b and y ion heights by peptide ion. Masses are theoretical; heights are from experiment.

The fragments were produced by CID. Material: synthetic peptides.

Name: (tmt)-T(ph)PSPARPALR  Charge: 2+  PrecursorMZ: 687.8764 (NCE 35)
288.203 | 2.0 [y2]
359.240 | 1.0 [y3]
390.746 | 2.0 [y7++]
411.184 | 46.0 [b1]
456.293 | 31.0 [y4]
460.234 | 3.0 [b6++]
482.788 | 25.0 [y9++]
508.237 | 2.0 [b2]
508.760 | 1.0 [b7++]
544.279 | 3.0 [b8++]
595.269 | 4.0 [b3]
600.821 | 8.0 [b9++]
612.394 | 6.0 [y5]
763.359 | 5.0 [b5]
780.484 | 26.0 [y7]
919.460 | 21.0 [b6]
964.569 | 100.0 [y9]
1087.550 | 2.0 [b8]
1200.634 | 10.0 [b9]

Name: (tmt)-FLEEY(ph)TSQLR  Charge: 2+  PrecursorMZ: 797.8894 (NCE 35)
288.203 | 4.0 [y2]
377.239 | 21.0 [b1]
416.262 | 3.0 [y3]
490.323 | 17.0 [b2]
503.294 | 4.0 [y4]
604.341 | 4.0 [y5]
619.365 | 22.0 [b3]
748.408 | 100.0 [b4]
847.371 | 12.0 [y6]
976.414 | 10.0 [y7]
991.438 | 8.0 [b5]
1092.485 | 6.0 [b6]
1105.456 | 3.0 [y8]
1179.517 | 3.0 [b7]
1218.540 | 21.0 [y9]
1307.576 | 8.0 [b8]
1420.660 | 11.0 [b9]

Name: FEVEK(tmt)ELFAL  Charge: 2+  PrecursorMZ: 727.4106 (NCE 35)
277.118 | 2.0 [b2]
350.207 | 3.0 [y3]
376.187 | 3.0 [b3]
431.747 | 1.0 [b5++]
463.292 | 1.0 [y4]
475.300 | 1.0 [y6++]
496.269 | 3.0 [b6++]
505.229 | 4.0 [b4]
539.821 | 2.0 [y7++]
552.811 | 14.0 [b7++]
589.355 | 7.0 [y8++]
592.334 | 4.0 [y5]
626.345 | 70.0 [b8++]
653.876 | 3.0 [y9++]
661.863 | 100.0 [b9++]
862.487 | 5.0 [b5]
949.592 | 2.0 [y6]
991.530 | 4.0 [b6]
1078.635 | 3.0 [y7]
1104.614 | 17.0 [b7]
1251.682 | 3.0 [b8]

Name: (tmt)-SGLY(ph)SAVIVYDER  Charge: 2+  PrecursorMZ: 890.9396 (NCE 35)
304.162 | 83.0 [y2]
317.202 | 12.0 [b1]
374.224 | 12.0 [b2]
419.188 | 8.0 [y3]
447.240 | 2.0 [y7++]
487.308 | 14.0 [b3]
526.275 | 1.0 [y9++]
582.252 | 27.0 [y4]
681.320 | 46.0 [y5]
704.331 | 1.0 [y11++]
730.337 | 15.0 [b4]
794.404 | 47.0 [y6]
817.369 | 15.0 [b5]
893.473 | 2.0 [y7]
964.510 | 12.0 [y8]
987.475 | 67.0 [b7]
1051.542 | 17.0 [y9]
1100.559 | 72.0 [b8]
1199.627 | 52.0 [b9]
1294.572 | 11.0 [y10]
1362.691 | 14.0 [b10]
1407.656 | 11.0 [y11]
1464.677 | 23.0 [y12]
1477.718 | 100.0 [b11]
1606.760 | 17.0 [b12]

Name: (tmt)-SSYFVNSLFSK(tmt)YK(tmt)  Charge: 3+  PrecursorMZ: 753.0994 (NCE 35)
317.202 | 6.1 [b1]
376.276 | 34.7 [y1]
404.234 | 12.2 [b2]
448.802 | 6.1 [y3++]
492.318 | 26.5 [y4++]
539.339 | 57.1 [y2]
565.852 | 49.0 [y5++]
567.298 | 26.5 [b3]
622.394 | 20.4 [y6++]
665.910 | 28.6 [y7++]
714.366 | 44.9 [b4]
722.932 | 36.7 [y8++]
772.466 | 24.5 [y9++]
813.434 | 34.7 [b5]
846.000 | 53.1 [y10++]
859.980 | 34.7 [b11++]
896.597 | 14.3 [y3]
927.477 | 75.5 [b6]
941.511 | 51.0 [b12++]
971.048 | 22.4 [y12++]
983.629 | 42.8 [y4]
1014.509 | 100.0 [b7]
1127.593 | 16.3 [b8]
1130.697 | 38.8 [y5]
1243.781 | 4.1 [y6]
1274.662 | 10.2 [b9]
1330.813 | 6.1 [y7]
1361.694 | 6.1 [b10]
1444.856 | 6.1 [y8]
1543.925 | 2.0 [y9]

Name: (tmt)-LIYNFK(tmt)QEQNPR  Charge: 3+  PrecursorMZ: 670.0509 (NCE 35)
272.172 | 11.2 [y2]
343.254 | 23.5 [b1]
386.215 | 5.1 [y3]
456.338 | 22.4 [b2]
514.273 | 42.8 [y4]
564.820 | 9.2 [y7++]
619.402 | 53.1 [b3]
638.354 | 13.3 [y8++]
643.316 | 20.4 [y5]
683.418 | 24.5 [b7++]
695.375 | 14.3 [y9++]
733.445 | 20.4 [b4]
747.940 | 100.0 [b8++]
771.374 | 12.2 [y6]
776.907 | 25.5 [y10++]
811.969 | 36.7 [b9++]
833.449 | 47.9 [y11++]
868.990 | 74.5 [b10++]
880.513 | 7.1 [b5]
917.517 | 31.6 [b11++]
1128.632 | 1.0 [y7]
1275.701 | 1.0 [y8]

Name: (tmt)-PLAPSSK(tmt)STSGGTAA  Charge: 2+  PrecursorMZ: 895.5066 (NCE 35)
376.183 | 1.0 [y5]
440.307 | 40.0 [b2]
504.780 | 1.0 [y9++]
511.344 | 57.0 [b3]
548.296 | 1.0 [y10++]
564.262 | 2.0 [y7]
570.363 | 9.0 [b7++]
591.812 | 2.0 [y11++]
608.397 | 3.0 [b4]
613.879 | 9.0 [b8++]
640.338 | 4.0 [y12++]
651.294 | 8.0 [y8]
664.403 | 11.0 [b9++]
675.857 | 7.0 [y13++]
695.429 | 4.0 [b5]
707.919 | 15.0 [b10++]
732.399 | 5.0 [y14++]
736.430 | 25.0 [b11++]
764.940 | 31.0 [b12++]
782.461 | 13.0 [b6]
815.464 | 72.0 [b13++]
850.983 | 57.0 [b14++]
1008.552 | 7.0 [y9]
1095.584 | 6.0 [y10]
1139.719 | 5.0 [b7]
1182.616 | 7.0 [y11]
1226.751 | 3.0 [b8]
1279.669 | 100.0 [y12]
1327.799 | 1.0 [b9]
1350.706 | 23.0 [y13]
1414.831 | 2.0 [b10]
1463.790 | 5.0 [y14]
1471.852 | 1.0 [b11]
1528.874 | 1.0 [b12]

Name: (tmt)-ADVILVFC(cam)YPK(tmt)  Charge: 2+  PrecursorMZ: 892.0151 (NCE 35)
301.207 | 5.0 [b1]
376.276 | 15.0 [y1]
416.234 | 62.0 [b2]
472.249 | 5.0 [y5++]
473.328 | 81.0 [y2]
515.303 | 44.0 [b3]
578.325 | 3.0 [y7++]
628.387 | 66.0 [b4]
636.392 | 22.0 [y3]
741.471 | 100.0 [b5]
796.422 | 40.0 [y4]
840.539 | 88.0 [b6]
943.491 | 97.0 [y5]
987.608 | 33.0 [b7]
1042.559 | 54.0 [y6]
1147.638 | 21.0 [b8]
1155.643 | 48.0 [y7]
1268.727 | 23.0 [y8]
1310.702 | 14.0 [b9]
1367.796 | 24.0 [y9]
1407.754 | 1.0 [b10]
1482.823 | 6.0 [y10]

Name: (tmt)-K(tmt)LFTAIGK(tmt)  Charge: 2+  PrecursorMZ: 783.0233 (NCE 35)
376.276 | 26.0 [y1]
433.297 | 86.0 [y2]
474.818 | 8.0 [b4++]
510.336 | 17.0 [b5++]
546.381 | 38.0 [y3]
566.878 | 9.0 [b6++]
587.428 | 100.0 [b1]
595.389 | 5.0 [b7++]
617.418 | 37.0 [y4]
700.512 | 49.0 [b2]
718.466 | 50.0 [y5]
847.581 | 41.0 [b3]
865.534 | 56.0 [y6]
948.628 | 24.0 [b4]
978.619 | 89.0 [y7]
1019.665 | 52.0 [b5]
1132.749 | 72.0 [b6]
1189.771 | 20.0 [b7]

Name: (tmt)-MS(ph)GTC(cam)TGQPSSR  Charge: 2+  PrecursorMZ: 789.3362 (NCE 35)
262.151 | 3.0 [y2]
349.183 | 2.0 [y3]
361.211 | 13.0 [b1]
446.236 | 67.0 [y4]
497.225 | 2.0 [y9++]
528.209 | 16.0 [b2]
574.294 | 9.0 [y5]
585.231 | 3.0 [b3]
609.234 | 2.0 [y11++]
631.316 | 20.0 [y6]
686.278 | 20.0 [b4]
732.363 | 54.0 [y7]
846.309 | 4.0 [b5]
892.394 | 21.0 [y8]
947.357 | 2.0 [b6]
993.442 | 9.0 [y9]
1004.378 | 5.0 [b7]
1050.463 | 100.0 [y10]
1132.437 | 49.0 [b8]
1217.462 | 4.0 [y11]
1403.553 | 4.0 [b11]

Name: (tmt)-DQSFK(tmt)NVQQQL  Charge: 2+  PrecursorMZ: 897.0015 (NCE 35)
345.197 | 12.0 [b1]
473.256 | 4.0 [b2]
532.811 | 5.0 [b5++]
560.288 | 4.0 [b3]
589.832 | 18.0 [b6++]
639.366 | 19.0 [b7++]
703.396 | 50.0 [b8++]
707.356 | 4.0 [b4]
767.425 | 50.0 [b9++]
831.454 | 100.0 [b10++]
1064.614 | 8.0 [b5]
1086.647 | 7.0 [y7]
1178.657 | 9.0 [b6]
1233.715 | 4.0 [y8]
1277.725 | 14.0 [b7]
1320.747 | 4.0 [y9]
1405.784 | 10.0 [b8]
1448.806 | 8.0 [y10]
1533.843 | 2.0 [b9]